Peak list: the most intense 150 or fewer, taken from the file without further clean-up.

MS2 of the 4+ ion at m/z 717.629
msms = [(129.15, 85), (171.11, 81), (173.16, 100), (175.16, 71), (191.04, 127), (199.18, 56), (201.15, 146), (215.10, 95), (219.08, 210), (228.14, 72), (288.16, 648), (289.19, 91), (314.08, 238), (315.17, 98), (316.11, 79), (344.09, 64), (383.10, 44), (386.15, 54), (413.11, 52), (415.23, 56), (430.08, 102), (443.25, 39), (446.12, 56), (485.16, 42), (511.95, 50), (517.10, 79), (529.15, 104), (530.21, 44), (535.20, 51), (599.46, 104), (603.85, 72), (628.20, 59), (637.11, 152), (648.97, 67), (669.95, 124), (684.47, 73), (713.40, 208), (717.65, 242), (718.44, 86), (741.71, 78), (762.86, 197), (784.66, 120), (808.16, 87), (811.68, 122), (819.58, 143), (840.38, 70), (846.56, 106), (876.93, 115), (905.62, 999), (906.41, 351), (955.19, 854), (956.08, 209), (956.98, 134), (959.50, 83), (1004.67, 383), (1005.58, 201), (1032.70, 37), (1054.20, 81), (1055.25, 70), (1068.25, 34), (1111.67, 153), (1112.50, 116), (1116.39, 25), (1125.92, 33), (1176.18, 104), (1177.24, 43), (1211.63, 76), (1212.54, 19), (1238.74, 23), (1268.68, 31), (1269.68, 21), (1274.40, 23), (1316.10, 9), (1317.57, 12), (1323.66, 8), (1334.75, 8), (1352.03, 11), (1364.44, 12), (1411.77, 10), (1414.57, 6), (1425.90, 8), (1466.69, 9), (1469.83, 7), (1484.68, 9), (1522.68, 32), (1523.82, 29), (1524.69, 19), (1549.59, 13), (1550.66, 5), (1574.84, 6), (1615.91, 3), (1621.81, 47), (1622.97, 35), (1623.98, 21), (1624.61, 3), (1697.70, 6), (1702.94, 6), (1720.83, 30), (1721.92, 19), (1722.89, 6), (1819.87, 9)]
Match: MSINAEDVVVGDLVEVKGGDRIPADLR, probability 99%
Formula: C122H207N35O42S | Theoretical neutral mass: 2866.4859 Da | Matched intensity: 58% | Backbone bonds with an ion: 19 of 26 | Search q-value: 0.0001 | From protein: Sodium/potassium-transporting ATPase subunit alpha-1 (Atp1a1, Q8VDN2) | Residues: 178-204 | Order taken from the database: M1-S2, V14-E15, G18-D20, I22-D25
Assigned peaks: {"175.16": "y1 +R", "288.16": "y2 +L", "684.47": "y6", "840.38": "y7 +R", "535.20": "y10++ +GGD", "599.46": "y11++ +K", "648.97": "y12++ +V", "762.86": "y14++ +VE", "819.58": "y15++ +L", "876.93": "y16++ +D", "905.62": "y17++ +G", "955.19": "y18++ +V", "637.11": "y18+++", "1004.67": "y19++ +V", "1054.20": "y20++ +V", "1111.67": "y21++ +D", "741.71": "y21+++", "1176.18": "y22++ +E", "784.66": "y22+++", "1211.63": "y23++ +A", "808.16": "y23+++", "1268.68": "y24++ +N", "219.08": "b2 +MS", "446.12": "b4 +IN", "517.10": "b5 +A", "959.50": "b9", "386.15": "y3-NH3", "201.15": "b2-H2O", "314.08": "b3-H2O", "628.20": "b6-H2O", "191.04": "a2"}

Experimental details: Species sampled: Mus musculus. Sample details: strain: Swiss; material: brain synaptic membrane fraction; time: postnatal day 15; extract: co-immunoprecipitation, on-bead tryptic digest. Digestion enzyme: trypsin. The instrument was Orbitrap Fusion, and the fragmentation method was HCD. Low-resolution MS/MS; allow 0.5 m/z on fragment masses.